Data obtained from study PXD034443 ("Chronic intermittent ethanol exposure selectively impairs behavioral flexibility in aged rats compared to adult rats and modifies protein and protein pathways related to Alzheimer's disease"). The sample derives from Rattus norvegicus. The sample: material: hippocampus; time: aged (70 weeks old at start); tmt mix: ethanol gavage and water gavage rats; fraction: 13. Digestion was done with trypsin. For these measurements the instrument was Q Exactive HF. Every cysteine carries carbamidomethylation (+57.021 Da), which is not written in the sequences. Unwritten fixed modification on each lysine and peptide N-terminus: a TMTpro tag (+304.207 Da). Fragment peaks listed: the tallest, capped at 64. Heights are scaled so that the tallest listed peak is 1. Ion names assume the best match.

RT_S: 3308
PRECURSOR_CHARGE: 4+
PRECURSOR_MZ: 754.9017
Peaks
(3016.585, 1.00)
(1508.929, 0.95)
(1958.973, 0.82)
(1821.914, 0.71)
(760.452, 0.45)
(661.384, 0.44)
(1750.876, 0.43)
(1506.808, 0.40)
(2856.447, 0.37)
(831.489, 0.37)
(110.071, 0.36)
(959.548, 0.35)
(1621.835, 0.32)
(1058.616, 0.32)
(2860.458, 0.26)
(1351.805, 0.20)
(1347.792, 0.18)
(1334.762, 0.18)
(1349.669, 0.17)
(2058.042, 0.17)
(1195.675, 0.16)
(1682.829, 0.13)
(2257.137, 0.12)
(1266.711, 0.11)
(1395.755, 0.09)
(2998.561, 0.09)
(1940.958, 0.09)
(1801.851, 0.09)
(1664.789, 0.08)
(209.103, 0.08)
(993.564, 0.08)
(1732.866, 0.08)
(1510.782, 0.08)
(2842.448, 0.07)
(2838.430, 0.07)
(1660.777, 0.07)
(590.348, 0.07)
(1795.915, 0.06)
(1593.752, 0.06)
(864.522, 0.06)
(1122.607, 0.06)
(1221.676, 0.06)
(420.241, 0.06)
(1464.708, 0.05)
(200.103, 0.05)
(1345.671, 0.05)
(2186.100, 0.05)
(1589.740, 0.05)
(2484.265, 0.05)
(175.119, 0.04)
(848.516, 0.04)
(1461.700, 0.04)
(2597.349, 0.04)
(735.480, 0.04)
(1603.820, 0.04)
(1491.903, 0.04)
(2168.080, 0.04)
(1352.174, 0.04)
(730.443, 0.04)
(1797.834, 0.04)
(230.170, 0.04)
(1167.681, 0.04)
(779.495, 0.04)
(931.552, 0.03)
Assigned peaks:
- imm. H, 110.071
- y1, 175.119
- int(AQ), 200.103
- int(HA), 209.103
- b1, 420.241
- b3, 590.348
- b4, 661.384
- y3, 735.480
- b5, 760.452
- b6, 831.489
- y4, 864.522
- a7, 931.552
- b7, 959.548
- y5, 993.564
- b8, 1058.616
- y6, 1122.607
- a9, 1167.681
- b9, 1195.675
- y7, 1221.676
- b10, 1266.711
- y8, 1334.762
- b11, 1395.755
- y10, 1506.808
- b12, 1510.782
- y11-H2O, 1603.820
- y11, 1621.835
- b14, 1682.829
- y12-H2O, 1732.866
- y12, 1750.876
- b15, 1795.915
- y13, 1821.914
- y14-H2O, 1940.958
- y14, 1958.973
- y15, 2058.042
- y16-H2O, 2168.080
- y16, 2186.100
- y17, 2257.137
- y20, 2484.265
- y21, 2597.349
- b21, 2842.448
- precursor, 3016.585
Proposed sequence: DLGAVAQVHAEN(deam)GDIVEEEQKR
Reliability: 0.99
Chemical formula: C116[13C]14H212N32[15N]4O45
Precursor error: +0.6 ppm
Explained intensity: 73%
Precursor neutral mass: 3015.578 Da
Order taken from the database: G13-D14, Q20-K21